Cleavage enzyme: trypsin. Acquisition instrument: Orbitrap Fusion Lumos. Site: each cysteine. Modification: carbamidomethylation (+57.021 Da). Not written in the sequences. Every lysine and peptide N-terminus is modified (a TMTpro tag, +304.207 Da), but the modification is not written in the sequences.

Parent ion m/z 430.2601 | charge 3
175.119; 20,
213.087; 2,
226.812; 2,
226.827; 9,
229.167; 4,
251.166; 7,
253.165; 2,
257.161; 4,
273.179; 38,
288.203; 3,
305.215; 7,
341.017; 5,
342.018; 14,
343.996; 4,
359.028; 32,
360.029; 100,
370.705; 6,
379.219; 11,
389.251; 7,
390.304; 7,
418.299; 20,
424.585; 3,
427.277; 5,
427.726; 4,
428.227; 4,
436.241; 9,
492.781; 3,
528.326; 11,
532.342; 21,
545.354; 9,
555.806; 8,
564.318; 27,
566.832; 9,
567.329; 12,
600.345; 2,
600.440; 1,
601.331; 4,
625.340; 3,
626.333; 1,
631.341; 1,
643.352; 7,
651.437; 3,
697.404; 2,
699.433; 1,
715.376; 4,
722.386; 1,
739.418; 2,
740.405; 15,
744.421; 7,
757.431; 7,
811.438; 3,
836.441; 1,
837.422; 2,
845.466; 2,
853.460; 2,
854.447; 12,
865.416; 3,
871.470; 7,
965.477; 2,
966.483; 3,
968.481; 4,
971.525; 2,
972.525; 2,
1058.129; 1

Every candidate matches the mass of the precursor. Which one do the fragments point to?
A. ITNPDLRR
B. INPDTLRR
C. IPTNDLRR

Choice B (INPDTLRR).

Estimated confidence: firm, 99%
Annotation:
  273.179 y4++
  532.342 b2
  418.299 b1
  175.119 y1
  740.405 y6-NH3
  854.447 y7-NH3
  379.219 y6++
  528.326 y4-NH3
  436.241 y7++
  545.354 y4
  757.431 y6
  643.352 y5-NH3
  744.421 b4
  305.215 tag ion
  390.304 a1
  871.470 y7
  370.705 y6-NH3++
  427.277 y3-NH3
  428.227 y7-NH3++ isotope
  427.726 y7-NH3++
  424.585 parent-NH3+++
  213.087 int. PD
  739.418 y6-H2O
  845.466 b5
  853.460 y7-H2O